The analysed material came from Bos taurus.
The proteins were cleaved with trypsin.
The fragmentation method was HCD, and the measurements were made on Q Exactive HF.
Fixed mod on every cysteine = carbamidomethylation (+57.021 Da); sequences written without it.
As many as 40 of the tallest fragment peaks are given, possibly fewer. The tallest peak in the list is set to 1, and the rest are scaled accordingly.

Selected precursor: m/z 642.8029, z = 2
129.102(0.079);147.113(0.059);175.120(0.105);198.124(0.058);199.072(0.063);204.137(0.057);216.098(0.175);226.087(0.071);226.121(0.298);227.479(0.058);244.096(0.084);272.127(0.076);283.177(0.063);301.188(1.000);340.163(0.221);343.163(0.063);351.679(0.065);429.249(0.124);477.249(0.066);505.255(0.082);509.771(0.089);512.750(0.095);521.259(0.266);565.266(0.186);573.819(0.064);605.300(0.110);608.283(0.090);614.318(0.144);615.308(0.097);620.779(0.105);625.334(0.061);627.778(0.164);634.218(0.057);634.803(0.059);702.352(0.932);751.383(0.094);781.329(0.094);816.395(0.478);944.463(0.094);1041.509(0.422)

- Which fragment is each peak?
  175.120 y1 +R, 477.249 y4 +NST, 605.300 y6 +GA, 702.352 y7 +P, 351.679 y7++, 816.395 y8 +N, 944.463 y9 +Q, 1041.509 y10 +P, 521.259 y10++, 244.096 b2 +NE, 343.163 y7-NH3++, 512.750 y10-NH3++, 216.098 a2, 198.124 internal PQ-CO, 226.121 internal PQ, 340.163 internal PQN

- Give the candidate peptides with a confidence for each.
  NEPQNPGANSTR (99%)

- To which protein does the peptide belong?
  Ras-related protein Rab-5A (RAB5A, Q0IIG7), residues 184 to 195.

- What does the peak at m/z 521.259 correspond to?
  The m/z 521.259 peak is y10++, meaning the last 10 residues (PQNPGANSTR), charge 2+.

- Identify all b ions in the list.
  b2.